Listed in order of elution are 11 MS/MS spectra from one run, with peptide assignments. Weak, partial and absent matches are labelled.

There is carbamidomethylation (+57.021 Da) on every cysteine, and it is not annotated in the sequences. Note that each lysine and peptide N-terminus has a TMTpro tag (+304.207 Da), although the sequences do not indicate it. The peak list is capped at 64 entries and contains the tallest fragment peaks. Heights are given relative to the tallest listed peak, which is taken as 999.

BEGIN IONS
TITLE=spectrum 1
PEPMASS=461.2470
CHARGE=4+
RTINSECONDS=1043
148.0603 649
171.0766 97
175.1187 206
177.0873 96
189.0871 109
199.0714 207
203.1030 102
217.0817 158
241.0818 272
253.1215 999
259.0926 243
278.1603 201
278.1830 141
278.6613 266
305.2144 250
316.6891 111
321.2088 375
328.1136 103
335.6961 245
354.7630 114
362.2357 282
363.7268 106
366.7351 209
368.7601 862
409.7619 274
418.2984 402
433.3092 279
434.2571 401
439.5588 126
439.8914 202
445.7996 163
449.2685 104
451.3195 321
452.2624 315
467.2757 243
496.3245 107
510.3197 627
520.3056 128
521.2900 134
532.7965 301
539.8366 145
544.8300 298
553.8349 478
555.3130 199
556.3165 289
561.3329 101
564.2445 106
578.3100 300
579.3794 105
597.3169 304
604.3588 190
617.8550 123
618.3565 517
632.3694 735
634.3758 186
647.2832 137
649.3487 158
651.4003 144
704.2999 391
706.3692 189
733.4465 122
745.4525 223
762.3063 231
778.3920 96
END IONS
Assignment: ESQEMDNRPK
Est. probability: 90%
Mods: only the fixed ones
Molecular formula: C64[13C]14H130N18[15N]4O26S
Theoretical neutral mass: 1840.9598 Da
Precursor mass error: -0.5 ppm
Share of listed intensity explained: 17%
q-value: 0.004
Neutral mass: 1840.959 Da
Residues the ladder does not order: N7-P9
What each peak is: {"y1+": 451.3195, "y4++": 409.7619, "y5++": 467.2757, "y6++": 532.7965, "y7++": 597.3169, "b1+": 434.2571, "b2+": 521.2900, "b3+": 649.3487, "b4+": 778.3920, "y1-H2O+": 433.3092, "intact tag": 305.2144}

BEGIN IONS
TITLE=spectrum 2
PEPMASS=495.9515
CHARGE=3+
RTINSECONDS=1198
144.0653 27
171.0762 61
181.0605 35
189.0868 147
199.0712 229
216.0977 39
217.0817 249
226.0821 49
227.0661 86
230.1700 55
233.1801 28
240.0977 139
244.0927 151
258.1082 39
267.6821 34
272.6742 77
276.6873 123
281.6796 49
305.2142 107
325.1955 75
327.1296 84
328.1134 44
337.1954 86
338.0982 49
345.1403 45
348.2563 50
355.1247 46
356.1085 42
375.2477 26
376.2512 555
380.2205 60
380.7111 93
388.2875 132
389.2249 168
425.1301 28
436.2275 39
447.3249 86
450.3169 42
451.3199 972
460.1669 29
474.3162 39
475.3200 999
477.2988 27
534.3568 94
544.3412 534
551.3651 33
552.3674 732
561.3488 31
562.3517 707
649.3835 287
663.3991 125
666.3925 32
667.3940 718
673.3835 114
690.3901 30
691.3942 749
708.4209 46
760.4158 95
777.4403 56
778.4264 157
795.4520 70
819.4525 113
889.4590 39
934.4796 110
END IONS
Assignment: AVSEQDTK
Est. probability: 99%
Mods: only the fixed ones
Molecular formula: C51[13C]14H110N12[15N]4O22
Theoretical neutral mass: 1484.8332 Da
Precursor mass error: -0.3 ppm
Share of listed intensity explained: 85%
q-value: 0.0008
Neutral mass: 1484.833 Da
Residues the ladder does not order: none
What each peak is: {"y1+": 451.3199, "y2+": 552.3674, "y2++": 276.6873, "y3+": 667.3940, "y4+": 795.4520, "b1+": 376.2512, "b2+": 475.3200, "b3+": 562.3517, "b4+": 691.3942, "b5+": 819.4525, "b6+": 934.4796, "y2-H2O++": 267.6821, "y3-H2O+": 649.3835, "y3-H2O++": 325.1955, "y4-H2O+": 777.4403, "y4-NH3+": 778.4264, "y4-H2O++": 389.2249, "b3-H2O+": 544.3412, "b4-H2O+": 673.3835, "a1+": 348.2563, "a2+": 447.3249, "a3+": 534.3568, "a4+": 663.3991, "SE-CO internal": 189.0868, "SE-H2O internal": 199.0712, "QD-CO internal": 216.0977, "SE internal": 217.0817, "EQ-H2O internal": 240.0977, "QD internal": 244.0927, "EQ internal": 258.1082, "SEQ-H2O internal": 327.1296, "SEQ internal": 345.1403, "SEQD internal": 460.1669, "intact tag": 305.2142}

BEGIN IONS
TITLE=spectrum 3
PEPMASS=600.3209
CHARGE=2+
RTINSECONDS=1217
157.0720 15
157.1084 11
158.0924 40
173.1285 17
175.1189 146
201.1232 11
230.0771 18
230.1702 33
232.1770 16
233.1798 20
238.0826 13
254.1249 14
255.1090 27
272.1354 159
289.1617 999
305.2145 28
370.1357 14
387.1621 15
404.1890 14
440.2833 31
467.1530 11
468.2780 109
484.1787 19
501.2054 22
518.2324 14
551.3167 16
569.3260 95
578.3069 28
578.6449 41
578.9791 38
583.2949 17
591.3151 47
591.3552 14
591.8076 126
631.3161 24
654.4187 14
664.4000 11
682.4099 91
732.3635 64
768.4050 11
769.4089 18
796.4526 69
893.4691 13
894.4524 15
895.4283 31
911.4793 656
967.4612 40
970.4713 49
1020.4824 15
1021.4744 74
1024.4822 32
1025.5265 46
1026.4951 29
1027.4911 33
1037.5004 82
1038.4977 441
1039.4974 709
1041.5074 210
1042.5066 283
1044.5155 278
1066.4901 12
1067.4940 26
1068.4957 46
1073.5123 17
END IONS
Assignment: YTLNDNR
Est. probability: 99%
Mods: only the fixed ones
Molecular formula: C45[13C]7H83N13[15N]2O17
Theoretical neutral mass: 1198.6267 Da
Precursor mass error: +0.5 ppm
Share of listed intensity explained: 51%
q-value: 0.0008
Neutral mass: 1198.627 Da
Residues the ladder does not order: none
What each peak is: {"y1+": 175.1189, "y2+": 289.1617, "y3+": 404.1890, "y4+": 518.2324, "y5+": 631.3161, "y6+": 732.3635, "b1+": 468.2780, "b2+": 569.3260, "b3+": 682.4099, "b4+": 796.4526, "b5+": 911.4793, "b6+": 1025.5265, "y1-H2O+": 157.1084, "y1-NH3+": 158.0924, "y2-NH3+": 272.1354, "y3-NH3+": 387.1621, "y4-NH3+": 501.2054, "b2-H2O+": 551.3167, "b3-H2O+": 664.4000, "b5-H2O+": 893.4691, "b5-NH3+": 894.4524, "a1+": 440.2833, "a3+": 654.4187, "parent-H2O++": 591.3151, "parent-NH3++": 591.8076, "ND internal": 230.0771, "intact tag": 305.2145}

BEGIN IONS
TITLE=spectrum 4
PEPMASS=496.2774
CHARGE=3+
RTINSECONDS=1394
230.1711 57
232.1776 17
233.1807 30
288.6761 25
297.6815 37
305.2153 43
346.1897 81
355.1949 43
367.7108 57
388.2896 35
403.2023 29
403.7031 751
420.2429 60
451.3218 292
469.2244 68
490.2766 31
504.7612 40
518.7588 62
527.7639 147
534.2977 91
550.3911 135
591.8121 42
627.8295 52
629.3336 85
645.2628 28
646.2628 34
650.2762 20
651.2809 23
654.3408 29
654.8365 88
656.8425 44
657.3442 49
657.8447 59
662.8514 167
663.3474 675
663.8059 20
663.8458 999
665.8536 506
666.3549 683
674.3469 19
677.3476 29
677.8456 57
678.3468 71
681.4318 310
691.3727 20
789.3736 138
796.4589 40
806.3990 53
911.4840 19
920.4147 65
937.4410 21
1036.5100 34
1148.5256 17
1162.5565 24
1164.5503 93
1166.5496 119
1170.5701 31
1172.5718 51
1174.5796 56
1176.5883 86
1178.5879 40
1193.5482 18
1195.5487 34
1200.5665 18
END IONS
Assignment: DRDDMVK
Est. probability: 99%
Mods: only the fixed ones
Molecular formula: C50[13C]14H109N13[15N]4O20S
Theoretical neutral mass: 1485.8107 Da
Precursor mass error: -0.2 ppm
Share of listed intensity explained: 33%
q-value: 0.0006
Neutral mass: 1485.810 Da
Residues the ladder does not order: none
What each peak is: {"y1+": 451.3218, "y2+": 550.3911, "y3+": 681.4318, "y4+": 796.4589, "y5+": 911.4840, "y6++": 534.2977, "b1+": 420.2429, "b2++": 288.6761, "b3+": 691.3727, "b3++": 346.1897, "b4+": 806.3990, "b4++": 403.7031, "b5+": 937.4410, "b5++": 469.2244, "b6+": 1036.5100, "b6++": 518.7588, "b3-NH3+": 674.3469, "b4-NH3+": 789.3736, "b5-NH3+": 920.4147, "parent-H2O+++": 490.2766, "intact tag": 305.2153}

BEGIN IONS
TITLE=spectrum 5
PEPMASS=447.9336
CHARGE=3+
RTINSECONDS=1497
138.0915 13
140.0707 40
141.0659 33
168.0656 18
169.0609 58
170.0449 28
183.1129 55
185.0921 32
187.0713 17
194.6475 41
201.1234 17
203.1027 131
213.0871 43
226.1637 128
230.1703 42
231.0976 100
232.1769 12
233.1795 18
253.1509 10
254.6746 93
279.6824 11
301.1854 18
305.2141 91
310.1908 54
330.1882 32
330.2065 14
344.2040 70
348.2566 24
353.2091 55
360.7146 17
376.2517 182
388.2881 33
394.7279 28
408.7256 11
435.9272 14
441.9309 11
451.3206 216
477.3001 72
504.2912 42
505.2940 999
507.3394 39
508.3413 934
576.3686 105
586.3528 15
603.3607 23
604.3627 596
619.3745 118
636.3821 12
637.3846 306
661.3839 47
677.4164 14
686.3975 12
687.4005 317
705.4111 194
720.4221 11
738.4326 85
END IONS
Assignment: AEVTEGK
Est. probability: 99%
Mods: only the fixed ones
Molecular formula: C46[13C]14H102N10[15N]4O19
Theoretical neutral mass: 1340.7797 Da
Precursor mass error: -0.5 ppm
Share of listed intensity explained: 87%
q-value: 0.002
Neutral mass: 1340.779 Da
Residues the ladder does not order: none
What each peak is: {"y1+": 451.3206, "y1++": 226.1637, "y2+": 508.3413, "y2++": 254.6746, "y3+": 637.3846, "y4+": 738.4326, "b1+": 376.2517, "b2+": 505.2940, "b3+": 604.3627, "b4+": 705.4111, "y3-H2O+": 619.3745, "y3-H2O++": 310.1908, "y4-H2O+": 720.4221, "y4-H2O++": 360.7146, "b3-H2O+": 586.3528, "b4-H2O+": 687.4005, "a1+": 348.2566, "a2+": 477.3001, "a3+": 576.3686, "a4+": 677.4164, "parent-H2O+++": 441.9309, "EG-H2O internal": 169.0609, "VT-H2O internal": 183.1129, "EG internal": 187.0713, "VT internal": 201.1234, "TE-CO internal": 203.1027, "TE-H2O internal": 213.0871, "TE internal": 231.0976, "intact tag": 305.2141}

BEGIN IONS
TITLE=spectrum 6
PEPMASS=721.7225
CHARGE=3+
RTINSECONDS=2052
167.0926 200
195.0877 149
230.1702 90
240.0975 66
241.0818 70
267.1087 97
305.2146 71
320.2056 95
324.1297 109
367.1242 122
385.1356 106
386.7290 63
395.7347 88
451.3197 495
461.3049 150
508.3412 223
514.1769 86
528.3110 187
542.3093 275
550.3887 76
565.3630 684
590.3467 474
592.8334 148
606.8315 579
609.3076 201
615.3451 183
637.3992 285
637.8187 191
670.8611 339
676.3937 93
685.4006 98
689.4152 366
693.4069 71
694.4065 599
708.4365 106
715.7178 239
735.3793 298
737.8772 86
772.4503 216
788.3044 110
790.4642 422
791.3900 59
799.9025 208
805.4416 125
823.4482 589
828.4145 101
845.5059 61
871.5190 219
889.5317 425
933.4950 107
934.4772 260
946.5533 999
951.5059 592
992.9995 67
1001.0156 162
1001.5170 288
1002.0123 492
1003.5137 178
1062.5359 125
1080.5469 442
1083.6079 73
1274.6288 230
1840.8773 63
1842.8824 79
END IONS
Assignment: GVEVTVGHEQEEGGK
Est. probability: 99%
Mods: only the fixed ones
Molecular formula: C80[13C]14H153N21[15N]4O32
Theoretical neutral mass: 2162.1465 Da
Precursor mass error: -0.4 ppm
Share of listed intensity explained: 76%
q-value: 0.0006
Neutral mass: 2162.146 Da
Residues the ladder does not order: G1-V2
What each peak is: {"y1+": 451.3197, "y2+": 508.3412, "y3+": 565.3630, "y4+": 694.4065, "y5+": 823.4482, "y6+": 951.5059, "y7+": 1080.5469, "y8++": 609.3076, "y9+": 1274.6288, "y9++": 637.8187, "y11++": 737.8772, "b2+": 461.3049, "b3+": 590.3467, "b4+": 689.4152, "b5+": 790.4642, "b6+": 889.5317, "b7+": 946.5533, "b8+": 1083.6079, "b8++": 542.3093, "b9++": 606.8315, "b10++": 670.8611, "b11++": 735.3793, "b12++": 799.9025, "b13++": 828.4145, "y4-H2O+": 676.3937, "y5-H2O+": 805.4416, "y6-H2O+": 933.4950, "y6-NH3+": 934.4772, "y7-H2O+": 1062.5359, "b5-H2O+": 772.4503, "b6-H2O+": 871.5190, "b12-NH3++": 791.3900, "parent-H2O+++": 715.7178, "GH-CO internal": 167.0926, "GH internal": 195.0877, "HE internal": 267.1087, "GHE internal": 324.1297, "intact tag": 305.2146}

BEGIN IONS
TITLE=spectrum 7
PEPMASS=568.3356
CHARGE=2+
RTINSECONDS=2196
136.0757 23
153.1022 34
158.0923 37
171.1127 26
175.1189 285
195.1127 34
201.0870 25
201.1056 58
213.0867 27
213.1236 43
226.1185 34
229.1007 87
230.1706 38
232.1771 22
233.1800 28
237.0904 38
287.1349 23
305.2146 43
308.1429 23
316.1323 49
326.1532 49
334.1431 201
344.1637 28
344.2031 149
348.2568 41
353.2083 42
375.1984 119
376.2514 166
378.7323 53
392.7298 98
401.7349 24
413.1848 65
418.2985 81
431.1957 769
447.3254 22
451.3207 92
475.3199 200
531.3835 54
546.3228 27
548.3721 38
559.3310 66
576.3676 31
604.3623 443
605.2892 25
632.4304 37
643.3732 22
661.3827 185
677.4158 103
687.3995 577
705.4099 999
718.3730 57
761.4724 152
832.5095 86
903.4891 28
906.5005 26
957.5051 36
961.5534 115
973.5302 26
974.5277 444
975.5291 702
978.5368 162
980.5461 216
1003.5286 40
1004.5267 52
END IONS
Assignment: LTIEAER
Est. probability: 80%
Could also be: LITEAER (prob. 10%); another sequence or form (prob. 10%)
The peaks leave doubt about the order of one residue pair.
Neutral mass: 1134.657 Da
What each peak is for the leading candidate: {"y1+": 175.1189, "y3+": 375.1984, "y6+": 718.3730, "b1+": 418.2985, "b3+": 632.4304, "b4+": 761.4724, "b5+": 832.5095, "b6+": 961.5534, "y1-NH3+": 158.0923, "y2-NH3+": 287.1349, "parent-H2O++": 559.3310, "intact tag": 305.2146}

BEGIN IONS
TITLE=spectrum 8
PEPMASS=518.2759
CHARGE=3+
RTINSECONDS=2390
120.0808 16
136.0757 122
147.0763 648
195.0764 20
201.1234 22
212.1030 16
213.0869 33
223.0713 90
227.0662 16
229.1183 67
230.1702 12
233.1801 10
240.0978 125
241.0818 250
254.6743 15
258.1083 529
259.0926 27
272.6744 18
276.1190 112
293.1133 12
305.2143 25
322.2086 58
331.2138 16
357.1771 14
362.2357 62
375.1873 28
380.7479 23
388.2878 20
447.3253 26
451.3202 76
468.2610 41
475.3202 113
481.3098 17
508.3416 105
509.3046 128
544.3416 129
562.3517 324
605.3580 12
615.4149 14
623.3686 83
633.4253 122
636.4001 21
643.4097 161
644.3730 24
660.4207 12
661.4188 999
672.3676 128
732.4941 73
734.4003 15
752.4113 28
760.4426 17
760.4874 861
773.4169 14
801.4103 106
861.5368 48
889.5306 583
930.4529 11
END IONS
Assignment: GFYEEDGK
Est. probability: 90%
Mods: only the fixed ones
Molecular formula: C58[13C]14H107N11[15N]4O22
Theoretical neutral mass: 1551.8066 Da
Precursor mass error: -0.5 ppm
Share of listed intensity explained: 15%
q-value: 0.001
Neutral mass: 1551.806 Da
Residues the ladder does not order: none
What each peak is: {"y1+": 451.3202, "y2+": 508.3416, "y2++": 254.6743, "y3+": 623.3686, "y4+": 752.4113, "b1+": 362.2357, "b2+": 509.3046, "b3+": 672.3676, "b4+": 801.4103, "b5+": 930.4529, "y3-H2O+": 605.3580, "y4-H2O+": 734.4003, "a2+": 481.3098, "a3+": 644.3730, "a4+": 773.4169, "imm. F": 120.0808, "imm. Y": 136.0757, "intact tag": 305.2143}

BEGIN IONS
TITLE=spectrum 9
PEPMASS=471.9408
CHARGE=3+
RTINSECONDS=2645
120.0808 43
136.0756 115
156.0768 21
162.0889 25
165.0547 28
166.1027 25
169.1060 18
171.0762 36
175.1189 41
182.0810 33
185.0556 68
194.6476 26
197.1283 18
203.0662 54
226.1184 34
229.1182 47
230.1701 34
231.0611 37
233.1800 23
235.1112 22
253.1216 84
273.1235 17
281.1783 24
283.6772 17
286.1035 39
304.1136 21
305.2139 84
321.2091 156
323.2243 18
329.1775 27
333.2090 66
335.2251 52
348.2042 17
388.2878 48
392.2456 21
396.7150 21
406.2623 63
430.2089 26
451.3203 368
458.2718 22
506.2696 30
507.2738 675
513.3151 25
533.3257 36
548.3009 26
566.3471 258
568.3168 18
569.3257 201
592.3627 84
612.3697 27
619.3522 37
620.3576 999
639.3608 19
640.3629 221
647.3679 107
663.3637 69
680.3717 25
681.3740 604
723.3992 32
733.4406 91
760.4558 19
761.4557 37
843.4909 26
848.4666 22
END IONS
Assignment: SDLIDDK
Est. probability: 85%
Could also be: SDLLDDK (prob. 10%)
These differ only by I and L, which have the same mass.
Mods: only the fixed ones
Molecular formula: C49[13C]14H106N10[15N]4O21
Theoretical neutral mass: 1412.8008 Da
Precursor mass error: -0.2 ppm
Share of listed intensity explained: 61%
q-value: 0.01
Neutral mass: 1412.801 Da
Residues the ladder does not order: none
What each peak is for the leading candidate: {"y1+": 451.3203, "y2+": 566.3471, "y2++": 283.6772, "y3+": 681.3740, "b1+": 392.2456, "b2+": 507.2738, "b3+": 620.3576, "b4+": 733.4406, "b5+": 848.4666, "y3-H2O+": 663.3637, "a3+": 592.3627, "DD-CO internal": 203.0662, "DL internal": 229.1182, "DD internal": 231.0611, "intact tag": 305.2139}

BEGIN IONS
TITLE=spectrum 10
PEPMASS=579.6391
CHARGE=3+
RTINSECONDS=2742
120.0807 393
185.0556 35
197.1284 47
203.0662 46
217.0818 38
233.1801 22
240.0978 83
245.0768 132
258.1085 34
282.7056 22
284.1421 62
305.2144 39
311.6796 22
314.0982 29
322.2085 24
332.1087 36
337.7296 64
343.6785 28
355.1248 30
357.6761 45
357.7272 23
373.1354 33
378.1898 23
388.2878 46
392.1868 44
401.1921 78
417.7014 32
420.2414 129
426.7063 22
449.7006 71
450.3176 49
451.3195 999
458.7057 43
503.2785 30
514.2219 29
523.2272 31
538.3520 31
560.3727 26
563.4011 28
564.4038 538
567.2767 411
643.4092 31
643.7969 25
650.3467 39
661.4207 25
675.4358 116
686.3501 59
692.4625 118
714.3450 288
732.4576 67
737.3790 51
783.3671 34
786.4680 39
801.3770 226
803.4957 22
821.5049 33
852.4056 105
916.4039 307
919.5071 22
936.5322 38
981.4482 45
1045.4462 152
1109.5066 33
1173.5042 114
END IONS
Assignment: DM(+15.99)FSDEQLK
Est. probability: 99%
Mods: oxidation on M2
Molecular formula: C63[13C]14H123N13[15N]4O25S
Theoretical neutral mass: 1735.8948 Da
Precursor mass error: +0.4 ppm
Share of listed intensity explained: 82%
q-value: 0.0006
Neutral mass: 1735.895 Da
Residues the ladder does not order: none
What each peak is: {"y1+": 451.3195, "y2+": 564.4038, "y2++": 282.7056, "y3+": 692.4625, "y4+": 821.5049, "y5+": 936.5322, "b1+": 420.2414, "b2+": 567.2767, "b3+": 714.3450, "b4+": 801.3770, "b5+": 916.4039, "b6+": 1045.4462, "b7+": 1173.5042, "y3-NH3+": 675.4358, "y4-H2O+": 803.4957, "y5-NH3+": 919.5071, "y6-H2O++": 503.2785, "b3-CH4SO+": 650.3467, "b4-CH4SO+": 737.3790, "b4-H2O+": 783.3671, "b5-CH4SO+": 852.4056, "b6-CH4SO+": 981.4482, "b7-CH4SO+": 1109.5066, "a3+": 686.3501, "SD-H2O internal": 185.0556, "SD internal": 203.0662, "DE-CO internal": 217.0818, "EQ-H2O internal": 240.0978, "DE internal": 245.0768, "EQ internal": 258.1085, "SDE-H2O internal": 314.0982, "SDE internal": 332.1087, "DEQ-H2O internal": 355.1248, "DEQ internal": 373.1354, "imm. F": 120.0807, "intact tag": 305.2144}

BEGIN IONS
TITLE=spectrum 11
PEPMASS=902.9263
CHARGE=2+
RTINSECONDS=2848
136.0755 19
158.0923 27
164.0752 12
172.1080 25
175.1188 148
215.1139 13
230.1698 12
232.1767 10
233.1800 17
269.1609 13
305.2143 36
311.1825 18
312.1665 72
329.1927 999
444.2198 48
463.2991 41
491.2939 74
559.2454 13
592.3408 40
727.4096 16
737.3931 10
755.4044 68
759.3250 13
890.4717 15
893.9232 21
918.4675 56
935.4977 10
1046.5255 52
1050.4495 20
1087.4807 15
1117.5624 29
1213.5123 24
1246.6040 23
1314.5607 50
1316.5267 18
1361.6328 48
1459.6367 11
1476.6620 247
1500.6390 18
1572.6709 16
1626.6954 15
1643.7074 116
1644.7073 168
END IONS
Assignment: WTYYQAEDDPGR
Est. probability: 99%
Mods: only the fixed ones
Molecular formula: C75[13C]7H114N18[15N]2O26
Theoretical neutral mass: 1803.8389 Da
Precursor mass error: -0.5 ppm
Share of listed intensity explained: 83%
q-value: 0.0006
Neutral mass: 1803.838 Da
Residues the ladder does not order: P10-G11
What each peak is: {"y1+": 175.1188, "y3+": 329.1927, "y4+": 444.2198, "y5+": 559.2454, "y7+": 759.3250, "y9+": 1050.4495, "y10+": 1213.5123, "y11+": 1314.5607, "b1+": 491.2939, "b2+": 592.3408, "b3+": 755.4044, "b4+": 918.4675, "b5+": 1046.5255, "b6+": 1117.5624, "b7+": 1246.6040, "b8+": 1361.6328, "b9+": 1476.6620, "y1-NH3+": 158.0923, "y2-NH3+": 215.1139, "y3-H2O+": 311.1825, "y3-NH3+": 312.1665, "b3-H2O+": 737.3931, "b9-NH3+": 1459.6367, "a1+": 463.2991, "a3+": 727.4096, "a4+": 890.4717, "parent-H2O++": 893.9232, "imm. Y": 136.0755, "intact tag": 305.2143}

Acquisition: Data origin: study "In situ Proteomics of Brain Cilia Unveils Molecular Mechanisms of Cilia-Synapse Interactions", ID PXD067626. Sample origin: Mus musculus. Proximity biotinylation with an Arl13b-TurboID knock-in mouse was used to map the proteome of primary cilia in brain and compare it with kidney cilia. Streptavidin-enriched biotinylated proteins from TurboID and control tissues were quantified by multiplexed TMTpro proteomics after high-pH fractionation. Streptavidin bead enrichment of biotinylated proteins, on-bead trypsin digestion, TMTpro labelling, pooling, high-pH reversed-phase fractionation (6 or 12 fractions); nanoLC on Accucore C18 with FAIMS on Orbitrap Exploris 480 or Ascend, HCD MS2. The sample: extract: streptavidin-enriched biotinylated proteins; fraction: fraction 3. Proteolysis was carried out with trypsin. Ions fragmented via HCD.